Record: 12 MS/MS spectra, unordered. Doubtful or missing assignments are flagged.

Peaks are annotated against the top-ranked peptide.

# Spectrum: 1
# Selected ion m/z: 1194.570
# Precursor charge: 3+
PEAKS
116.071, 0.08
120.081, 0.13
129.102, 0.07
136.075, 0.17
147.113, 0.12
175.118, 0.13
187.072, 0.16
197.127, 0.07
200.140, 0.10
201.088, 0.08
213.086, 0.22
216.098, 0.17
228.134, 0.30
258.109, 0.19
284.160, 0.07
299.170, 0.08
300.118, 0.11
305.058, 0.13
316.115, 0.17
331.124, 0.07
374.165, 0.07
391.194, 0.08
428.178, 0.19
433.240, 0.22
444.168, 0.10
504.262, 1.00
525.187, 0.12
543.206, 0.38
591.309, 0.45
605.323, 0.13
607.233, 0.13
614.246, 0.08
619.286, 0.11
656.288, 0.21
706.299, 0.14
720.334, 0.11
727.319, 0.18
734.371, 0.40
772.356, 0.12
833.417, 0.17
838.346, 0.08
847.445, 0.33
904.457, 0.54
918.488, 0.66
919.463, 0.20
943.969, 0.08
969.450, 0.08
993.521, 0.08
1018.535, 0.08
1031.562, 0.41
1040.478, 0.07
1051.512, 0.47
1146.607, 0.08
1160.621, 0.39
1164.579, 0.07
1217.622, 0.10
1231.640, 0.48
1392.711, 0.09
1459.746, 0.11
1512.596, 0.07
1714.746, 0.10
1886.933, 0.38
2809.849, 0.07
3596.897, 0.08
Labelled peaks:
y1 147.113
y4 433.240
y6 591.309
y7 734.371
y8 847.445
y9 918.488
y10 1031.562
y11 1160.621
y12 1231.640
y14 1459.746
y18 1886.933
y18²⁺ 943.969
b2 187.072
b3 316.115
b4 444.168
b5 607.233
b6 706.299
y1-H2O 129.102
y2-H2O 200.140
internal-AE 201.088
internal-PD 213.086
internal-SQ 216.098
internal-IN 228.134
internal-EQ 258.109
internal-AIN 299.170
internal-PDS 300.118
internal-DSQ 331.124
internal-SANT 374.165
internal-QYV 391.194
internal-PDSQ 428.178
internal-PDSQD 543.206
internal-PDSQDL 656.288
immonium F 120.081
immonium Y 136.075
Rank 1: GEEQYVFADC[+71.0371]AINIAPDSQDLAEIAIE[+14.0157]SANTAK
Posterior probability: 0.40

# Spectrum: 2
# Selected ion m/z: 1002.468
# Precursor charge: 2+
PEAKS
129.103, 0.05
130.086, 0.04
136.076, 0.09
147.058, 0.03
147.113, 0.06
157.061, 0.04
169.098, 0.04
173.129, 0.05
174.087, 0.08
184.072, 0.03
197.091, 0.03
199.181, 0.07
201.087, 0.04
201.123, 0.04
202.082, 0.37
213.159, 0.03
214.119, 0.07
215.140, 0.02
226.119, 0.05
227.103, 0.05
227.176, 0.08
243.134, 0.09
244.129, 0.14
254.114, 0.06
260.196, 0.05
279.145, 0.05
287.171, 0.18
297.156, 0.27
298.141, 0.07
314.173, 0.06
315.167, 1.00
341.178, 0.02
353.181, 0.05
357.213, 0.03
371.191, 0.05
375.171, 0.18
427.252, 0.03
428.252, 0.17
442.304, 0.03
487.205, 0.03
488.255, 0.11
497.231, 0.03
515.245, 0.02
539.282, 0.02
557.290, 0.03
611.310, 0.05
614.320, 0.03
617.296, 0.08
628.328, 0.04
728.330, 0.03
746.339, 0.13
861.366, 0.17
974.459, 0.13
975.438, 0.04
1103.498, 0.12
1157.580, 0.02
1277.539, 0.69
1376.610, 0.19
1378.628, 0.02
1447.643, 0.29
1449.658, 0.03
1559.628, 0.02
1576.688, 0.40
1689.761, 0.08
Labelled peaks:
y1 147.113
y2 244.129
y3 375.171
y4 488.255
y5 617.296
y6 746.339
y7 861.366
y8 974.459
y9 1103.498
y10 1277.539
y11 1376.610
y12 1447.643
y13 1576.688
y14 1689.761
b2 202.082
b3 315.167
b4 428.252
b5 557.290
b6 628.328
y1-H2O 129.103
y1-NH3 130.086
y2-H2O 226.119
y2-NH3 227.103
y6-H2O 728.330
b2-H2O 184.072
b3-H2O 297.156
b3-NH3 298.141
b5-H2O 539.282
b6-NH3 611.310
a2 174.087
a3 287.171
internal-SL-CO 173.129
internal-LI-CO 199.181
internal-EA 201.087
internal-SL 201.123
internal-IE-CO 215.140
internal-LI 227.176
internal-IE 243.134
internal-IEA 314.173
internal-LIEA 427.252
internal-ELDE 487.205
Rank 1: NSLIEAVC[+71.0371]ELDEELMD[-18.0106]K
Posterior probability: 0.40

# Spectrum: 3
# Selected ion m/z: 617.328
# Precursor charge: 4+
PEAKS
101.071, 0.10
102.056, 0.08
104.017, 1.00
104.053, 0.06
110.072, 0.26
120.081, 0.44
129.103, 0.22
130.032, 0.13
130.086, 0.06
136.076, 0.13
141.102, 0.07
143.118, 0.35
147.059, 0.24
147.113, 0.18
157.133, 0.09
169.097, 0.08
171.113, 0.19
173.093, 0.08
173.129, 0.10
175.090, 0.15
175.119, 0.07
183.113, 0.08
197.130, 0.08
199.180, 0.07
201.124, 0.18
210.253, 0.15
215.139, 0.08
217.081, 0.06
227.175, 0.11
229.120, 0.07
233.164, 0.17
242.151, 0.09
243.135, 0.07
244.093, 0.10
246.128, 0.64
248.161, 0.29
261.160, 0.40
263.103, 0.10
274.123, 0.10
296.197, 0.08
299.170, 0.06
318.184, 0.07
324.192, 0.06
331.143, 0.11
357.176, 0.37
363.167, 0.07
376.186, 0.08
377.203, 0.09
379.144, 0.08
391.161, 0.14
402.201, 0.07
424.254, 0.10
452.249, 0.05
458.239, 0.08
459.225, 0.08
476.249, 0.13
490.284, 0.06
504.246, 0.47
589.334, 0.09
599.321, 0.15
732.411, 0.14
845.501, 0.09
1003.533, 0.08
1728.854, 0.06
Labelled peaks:
y1 147.113
y2 248.161
y3 377.203
y4 490.284
y6 732.411
y7 845.501
b2 274.123
b3 331.143
y1-H2O 129.103
y1-NH3 130.086
y17-NH3²⁺ 1003.533
a1 147.059
a2 246.128
internal-GIQ 299.170
internal-IQN[+0.9840] 357.176
immonium Q 101.071
immonium E 102.056
immonium H 110.072
Rank 1: C[+71.0371]VGIQN[+0.9840]NKLVDHDIIEILETK
Posterior probability: 0.40
Other contenders: C[+71.0371]VGIQNN[+0.9840]KLVDHDIIEILETK (confidence 0.35); C[+71.0371]VGIQ[+0.9840]NNKLVDHDIIEILETK (confidence 0.10)

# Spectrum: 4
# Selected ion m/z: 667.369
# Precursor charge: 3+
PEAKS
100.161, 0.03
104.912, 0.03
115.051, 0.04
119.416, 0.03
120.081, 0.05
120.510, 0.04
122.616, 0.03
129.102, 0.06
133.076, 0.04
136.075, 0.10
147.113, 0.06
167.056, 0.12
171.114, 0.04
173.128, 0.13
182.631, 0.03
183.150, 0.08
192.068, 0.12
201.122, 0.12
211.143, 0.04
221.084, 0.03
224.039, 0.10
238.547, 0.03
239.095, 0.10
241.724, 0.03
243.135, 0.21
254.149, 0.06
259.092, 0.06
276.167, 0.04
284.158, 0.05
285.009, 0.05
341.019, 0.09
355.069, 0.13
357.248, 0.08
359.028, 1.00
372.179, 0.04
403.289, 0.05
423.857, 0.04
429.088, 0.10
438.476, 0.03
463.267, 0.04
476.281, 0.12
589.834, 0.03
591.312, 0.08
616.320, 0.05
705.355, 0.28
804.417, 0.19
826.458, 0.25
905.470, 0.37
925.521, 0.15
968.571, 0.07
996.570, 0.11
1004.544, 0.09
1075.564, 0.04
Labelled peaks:
y2 276.167
y4 476.281
y5 591.312
y6 705.355
y7 804.417
y8 905.470
y9 1004.544
y10 1075.564
b5 616.320
b7 826.458
b8 925.521
b8²⁺ 463.267
b9 996.570
b11-H2O²⁺ 589.834
a9 968.571
immonium Y 136.075
Rank 1: YRPQAPIVAVTVNDSISR(me)
Posterior probability: 0.85
Modifications: methylation on R18; Bonds covered: 10 of 17; Order not fixed by the main ion series: Y1-A5, P6-I7, S15-I16, S17-R18

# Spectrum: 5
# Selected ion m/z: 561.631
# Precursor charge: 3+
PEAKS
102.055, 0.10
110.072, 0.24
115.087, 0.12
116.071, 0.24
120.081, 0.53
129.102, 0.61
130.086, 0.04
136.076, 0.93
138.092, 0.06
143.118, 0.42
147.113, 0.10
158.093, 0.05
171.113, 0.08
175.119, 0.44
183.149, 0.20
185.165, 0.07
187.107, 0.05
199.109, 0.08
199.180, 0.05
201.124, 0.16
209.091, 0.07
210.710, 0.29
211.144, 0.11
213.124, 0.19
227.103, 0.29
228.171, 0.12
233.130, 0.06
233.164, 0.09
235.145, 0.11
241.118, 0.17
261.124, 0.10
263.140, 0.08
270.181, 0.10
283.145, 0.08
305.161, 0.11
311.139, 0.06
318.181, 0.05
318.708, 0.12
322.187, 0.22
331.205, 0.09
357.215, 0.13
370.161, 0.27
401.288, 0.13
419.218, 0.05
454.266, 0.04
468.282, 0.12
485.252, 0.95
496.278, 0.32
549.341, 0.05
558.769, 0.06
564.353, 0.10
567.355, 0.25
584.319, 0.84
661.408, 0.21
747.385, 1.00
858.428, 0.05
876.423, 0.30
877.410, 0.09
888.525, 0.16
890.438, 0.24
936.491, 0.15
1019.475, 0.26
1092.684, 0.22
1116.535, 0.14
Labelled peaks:
y1 175.119
y2 322.187
y3 485.252
y4 584.319
y5 747.385
y6 876.423
y7 1019.475
y8 1116.535
y8²⁺ 558.769
b2 228.171
b3 357.215
b4 454.266
b5 567.355
b8 936.491
y1-NH3 158.093
y2-NH3 305.161
y6-H2O 858.428
b2-NH3 211.144
b5-H2O 549.341
internal-EP-CO 199.109
internal-EP-H2O 209.091
internal-PE(me)-CO 213.124
internal-EP 227.103
internal-YV-CO 235.145
internal-PE(me) 241.118
internal-YV 263.140
internal-YF-CO 283.145
internal-YF 311.139
internal-PE(me)E 370.161
internal-KEPL 468.282
immonium E 102.055
immonium F 120.081
immonium Y 136.076
Rank 1: VKEPLPE(me)EYVYFR
Posterior probability: 0.65
Other contenders: VKEPLPEE(me)YVYFR (confidence 0.25)

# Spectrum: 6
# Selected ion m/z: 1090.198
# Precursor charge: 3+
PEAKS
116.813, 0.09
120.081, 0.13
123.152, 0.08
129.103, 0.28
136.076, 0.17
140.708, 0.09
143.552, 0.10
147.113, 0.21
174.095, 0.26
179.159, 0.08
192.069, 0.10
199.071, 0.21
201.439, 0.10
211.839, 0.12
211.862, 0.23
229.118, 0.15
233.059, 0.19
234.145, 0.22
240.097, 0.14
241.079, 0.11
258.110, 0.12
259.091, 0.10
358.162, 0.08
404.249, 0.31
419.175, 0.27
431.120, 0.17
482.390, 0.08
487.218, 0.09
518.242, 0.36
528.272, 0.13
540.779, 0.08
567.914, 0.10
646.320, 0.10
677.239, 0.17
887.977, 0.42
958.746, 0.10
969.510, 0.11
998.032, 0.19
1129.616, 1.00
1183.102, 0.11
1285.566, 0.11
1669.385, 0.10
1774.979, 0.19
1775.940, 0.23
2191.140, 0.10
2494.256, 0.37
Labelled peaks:
y1 147.113
y2 234.145
y4 404.249
y12 1129.616
y17²⁺ 887.977
y18²⁺ 969.510
y19²⁺ 998.032
y22²⁺ 1183.102
y1-H2O 129.103
b2-H2O 199.071
internal-PC[+71.0371]F 419.175
internal-PC[+71.0371]FV 518.242
immonium F 120.081
immonium Y 136.076
Rank 1: ESC[+71.0371]E[+14.0157]QVE[+14.0157]QELGYPC[+71.0371]FVKPANLGSSVGISK
Posterior probability: 0.20
Other contenders: ESC[+71.0371]E[+14.0157]QVEQE[+14.0157]LGYPC[+71.0371]FVKPANLGSSVGISK (confidence 0.05); E[+14.0157]SC[+71.0371]E[+14.0157]QVEQELGYPC[+71.0371]FVKPANLGSSVGISK (confidence 0.05)

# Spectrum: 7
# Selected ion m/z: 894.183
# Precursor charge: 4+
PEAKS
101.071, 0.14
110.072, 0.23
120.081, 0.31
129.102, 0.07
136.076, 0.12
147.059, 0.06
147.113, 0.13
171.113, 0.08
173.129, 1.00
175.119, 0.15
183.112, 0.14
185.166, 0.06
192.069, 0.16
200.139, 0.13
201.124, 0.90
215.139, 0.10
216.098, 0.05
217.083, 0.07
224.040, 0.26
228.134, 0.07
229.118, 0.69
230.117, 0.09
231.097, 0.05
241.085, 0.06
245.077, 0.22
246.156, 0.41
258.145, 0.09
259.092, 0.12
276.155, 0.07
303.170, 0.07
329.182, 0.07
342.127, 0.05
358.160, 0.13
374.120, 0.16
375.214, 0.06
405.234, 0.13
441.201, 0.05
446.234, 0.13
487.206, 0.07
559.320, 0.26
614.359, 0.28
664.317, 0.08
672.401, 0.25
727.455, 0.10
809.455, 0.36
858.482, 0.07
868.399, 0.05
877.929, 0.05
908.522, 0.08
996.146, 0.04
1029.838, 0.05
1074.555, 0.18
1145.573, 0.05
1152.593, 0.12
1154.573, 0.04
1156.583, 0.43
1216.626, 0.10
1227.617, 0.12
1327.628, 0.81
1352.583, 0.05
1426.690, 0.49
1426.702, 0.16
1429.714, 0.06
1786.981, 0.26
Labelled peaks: none made
Rank 1: none found

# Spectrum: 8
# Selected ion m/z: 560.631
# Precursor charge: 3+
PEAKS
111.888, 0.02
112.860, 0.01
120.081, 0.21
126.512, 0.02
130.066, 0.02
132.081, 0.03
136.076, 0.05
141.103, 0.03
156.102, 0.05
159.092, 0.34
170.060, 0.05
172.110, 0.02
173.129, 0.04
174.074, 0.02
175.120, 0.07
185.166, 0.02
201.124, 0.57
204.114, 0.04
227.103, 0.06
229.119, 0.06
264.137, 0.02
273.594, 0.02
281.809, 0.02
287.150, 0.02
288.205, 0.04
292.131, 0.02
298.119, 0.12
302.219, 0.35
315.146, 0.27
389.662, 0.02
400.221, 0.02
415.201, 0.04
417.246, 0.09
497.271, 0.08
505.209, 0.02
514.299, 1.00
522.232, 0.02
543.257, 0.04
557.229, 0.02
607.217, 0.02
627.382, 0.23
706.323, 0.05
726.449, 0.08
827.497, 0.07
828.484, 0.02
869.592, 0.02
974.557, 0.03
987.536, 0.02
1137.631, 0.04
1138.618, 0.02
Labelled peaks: none made
Rank 1: no peptide assigned

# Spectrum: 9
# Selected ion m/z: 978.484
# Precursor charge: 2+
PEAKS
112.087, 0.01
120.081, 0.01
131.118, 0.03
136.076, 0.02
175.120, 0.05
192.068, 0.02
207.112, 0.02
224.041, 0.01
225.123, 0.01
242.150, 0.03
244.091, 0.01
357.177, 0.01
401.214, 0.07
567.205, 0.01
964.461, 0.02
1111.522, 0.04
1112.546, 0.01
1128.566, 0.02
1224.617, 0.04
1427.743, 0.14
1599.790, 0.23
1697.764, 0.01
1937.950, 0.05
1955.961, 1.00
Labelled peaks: none made
Rank 1: not identified

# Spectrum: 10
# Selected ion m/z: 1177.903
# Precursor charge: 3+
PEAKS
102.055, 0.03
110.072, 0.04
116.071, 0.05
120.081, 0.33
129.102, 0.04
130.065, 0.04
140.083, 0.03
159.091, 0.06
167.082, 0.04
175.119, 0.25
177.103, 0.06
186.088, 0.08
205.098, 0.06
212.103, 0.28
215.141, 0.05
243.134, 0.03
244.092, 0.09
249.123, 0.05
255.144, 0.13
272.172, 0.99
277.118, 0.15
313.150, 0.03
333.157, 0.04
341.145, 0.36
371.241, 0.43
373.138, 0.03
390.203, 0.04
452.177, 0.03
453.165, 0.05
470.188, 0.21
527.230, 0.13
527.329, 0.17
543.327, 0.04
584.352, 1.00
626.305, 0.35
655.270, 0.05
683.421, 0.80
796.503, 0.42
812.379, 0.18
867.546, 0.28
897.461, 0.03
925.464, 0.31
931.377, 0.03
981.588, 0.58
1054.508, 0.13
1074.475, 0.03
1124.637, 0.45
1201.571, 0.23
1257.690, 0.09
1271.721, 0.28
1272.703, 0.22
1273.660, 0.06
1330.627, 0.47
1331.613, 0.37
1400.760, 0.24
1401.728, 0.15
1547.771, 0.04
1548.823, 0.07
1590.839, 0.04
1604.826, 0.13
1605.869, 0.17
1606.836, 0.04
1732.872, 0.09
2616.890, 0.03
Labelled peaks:
y1 175.119
y2 272.172
y3 371.241
y5 527.329
y6 584.352
y7 683.421
y8 796.503
y9 867.546
y10 981.588
y11 1124.637
y12 1271.721
y13 1400.760
y15 1604.826
y17 1732.872
b2 186.088
b3 333.157
b5 527.230
b6 626.305
b7 812.379
b8 925.464
b9 1054.508
b10 1201.571
b11 1330.627
y2-NH3 255.144
internal-FG-CO 177.103
internal-FG 205.098
internal-PN 212.103
internal-IE-CO 215.141
internal-IE 243.134
internal-NE 244.092
internal-EF-CO 249.123
internal-EF 277.118
internal-EPN 341.145
internal-NEE 373.138
internal-IEF 390.203
internal-EPNE 470.188
immonium E 102.055
immonium H 110.072
immonium F 120.081
immonium W 159.091
Rank 1: GQFGHVWIEFEPNEEGAGFEFE(me)NAIVGGVVPR
Posterior probability: 0.90
Modifications: methylation on E22; Bonds covered: 23 of 31; Order not fixed by the main ion series: G1-Q2, G4-H5, P12-E15, G16-A17, G18-F19, G28-V29

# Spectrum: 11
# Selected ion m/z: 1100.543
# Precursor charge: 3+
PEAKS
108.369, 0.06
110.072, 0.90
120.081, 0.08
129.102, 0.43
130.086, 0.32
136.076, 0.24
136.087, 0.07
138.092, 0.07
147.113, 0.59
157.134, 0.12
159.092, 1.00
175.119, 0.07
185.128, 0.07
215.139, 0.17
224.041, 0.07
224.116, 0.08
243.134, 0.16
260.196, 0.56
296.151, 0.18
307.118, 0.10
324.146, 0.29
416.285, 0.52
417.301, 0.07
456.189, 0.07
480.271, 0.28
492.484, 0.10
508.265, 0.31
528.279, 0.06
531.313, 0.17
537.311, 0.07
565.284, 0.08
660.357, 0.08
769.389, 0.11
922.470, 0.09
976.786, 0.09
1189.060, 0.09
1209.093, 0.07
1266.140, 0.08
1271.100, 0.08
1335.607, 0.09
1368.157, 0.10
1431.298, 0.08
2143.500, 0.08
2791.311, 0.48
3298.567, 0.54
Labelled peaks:
y1 147.113
y2 260.196
y4 416.285
y5 531.313
y6 660.357
y8 922.470
y21²⁺ 1209.093
y25 2791.311
b2 185.128
b4 508.265
b5 565.284
b7 769.389
b21²⁺ 1189.060
y1-H2O 129.102
y1-NH3 130.086
a2 157.134
a4 480.271
internal-LE-CO 215.139
internal-LE 243.134
internal-WH-CO 296.151
internal-WH 324.146
immonium H 110.072
immonium F 120.081
immonium Y 136.076
immonium W 159.092
Rank 1: AIWHGGFIYTMLEEGDRTEAVYVEDGVIK at M+1
Posterior probability: 0.90
Modifications: none; Bonds covered: 11 of 28; Order not fixed by the main ion series: A1-I2, W3-H4, G6-F7, Y9-V21, Y22-V23, G26-V27

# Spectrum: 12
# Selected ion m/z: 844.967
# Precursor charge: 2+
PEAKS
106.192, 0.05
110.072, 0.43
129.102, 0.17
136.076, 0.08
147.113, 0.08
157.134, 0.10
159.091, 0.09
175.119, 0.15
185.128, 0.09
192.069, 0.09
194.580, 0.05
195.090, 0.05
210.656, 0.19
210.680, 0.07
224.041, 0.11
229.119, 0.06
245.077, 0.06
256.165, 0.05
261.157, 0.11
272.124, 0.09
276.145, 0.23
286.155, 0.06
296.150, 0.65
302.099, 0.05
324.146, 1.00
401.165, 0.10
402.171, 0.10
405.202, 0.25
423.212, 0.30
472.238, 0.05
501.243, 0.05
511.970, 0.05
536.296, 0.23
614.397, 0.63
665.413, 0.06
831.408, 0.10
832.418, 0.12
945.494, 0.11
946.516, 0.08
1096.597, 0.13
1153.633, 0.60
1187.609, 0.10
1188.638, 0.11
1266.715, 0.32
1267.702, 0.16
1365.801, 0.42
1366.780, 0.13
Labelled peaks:
y1 175.119
y6 614.397
y11 1096.597
y12 1153.633
y13 1266.715
y14 1365.801
b2 324.146
b3 423.212
b4 536.296
b3-H2O 405.202
b9-NH3²⁺ 472.238
a2 296.150
internal-WV 286.155
immonium H 110.072
immonium W 159.091
Rank 1: HWVIGGPVNN(deam)GGIVLR
Posterior probability: 0.85
Modifications: deamidation on N10; Bonds covered: 6 of 15; Order not fixed by the main ion series: H1-W2, G6-N10, G11-L15

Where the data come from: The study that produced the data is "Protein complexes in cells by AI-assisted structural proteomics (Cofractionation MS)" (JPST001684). This one is from Bacillus subtilis subsp. subtilis str. 168. Peptides were generated by digestion with trypsin. Acquisition was done on Q Exactive.